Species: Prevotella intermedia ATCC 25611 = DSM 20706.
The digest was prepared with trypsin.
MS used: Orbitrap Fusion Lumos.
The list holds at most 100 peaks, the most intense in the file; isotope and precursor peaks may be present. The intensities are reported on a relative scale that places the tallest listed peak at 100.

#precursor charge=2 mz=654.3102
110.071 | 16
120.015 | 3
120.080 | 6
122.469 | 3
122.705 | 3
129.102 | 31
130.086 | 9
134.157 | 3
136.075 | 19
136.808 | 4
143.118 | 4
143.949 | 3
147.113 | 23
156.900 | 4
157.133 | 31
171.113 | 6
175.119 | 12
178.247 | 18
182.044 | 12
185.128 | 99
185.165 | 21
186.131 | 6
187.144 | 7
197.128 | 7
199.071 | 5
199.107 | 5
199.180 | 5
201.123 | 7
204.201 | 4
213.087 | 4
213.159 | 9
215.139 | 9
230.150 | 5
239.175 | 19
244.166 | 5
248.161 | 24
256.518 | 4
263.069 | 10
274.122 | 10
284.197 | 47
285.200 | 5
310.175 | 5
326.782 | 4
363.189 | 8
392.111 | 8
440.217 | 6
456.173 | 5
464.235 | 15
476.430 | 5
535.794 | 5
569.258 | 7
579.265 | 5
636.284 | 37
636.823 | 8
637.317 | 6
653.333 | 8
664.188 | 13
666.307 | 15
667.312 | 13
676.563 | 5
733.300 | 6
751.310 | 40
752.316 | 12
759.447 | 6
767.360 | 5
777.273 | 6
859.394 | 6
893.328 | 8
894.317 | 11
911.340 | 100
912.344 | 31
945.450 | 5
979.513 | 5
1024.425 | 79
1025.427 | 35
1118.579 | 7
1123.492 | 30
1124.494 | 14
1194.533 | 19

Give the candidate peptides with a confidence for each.
LAVLC[+57.0215]DGDTDTK - 99%

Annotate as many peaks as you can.
y8 (911.340) | b2 (185.128) | y9 (1024.425) | b3 (284.197) | y7 (751.310) | y6 (636.284) | y9 13C (1025.427) | y1-H2O (129.102) | y8 13C (912.344) | a2 (157.133) | y10 (1123.492) | y2 (248.161) | y1 (147.113) | int. VL-CO (185.165) | y11 (1194.533) | y4 (464.235) | y10 13C (1124.494) | y7 13C (752.316) | y8-NH3 (894.317) | int. LC[+57.0215] (274.122) | y1-NH3 (130.086) | int. VL (213.159) | y8-H2O (893.328) | y3 (363.189) | y7-H2O (733.300) | b2 13C (186.131) | int. AV (171.113) | y5 (579.265) | b3 13C (285.200) | y2-H2O (230.150) | y8(2+) (456.173) | int. AV-CO (143.118)
Another precursor seems to contribute: DM[+15.9949]EFTPDGSYK, charge 2, m/z 653.27; its peaks: b2 (263.069) | y2 (310.175) | b3 (392.111) | y5 (569.258) | y6 (666.307) | y7 (767.360)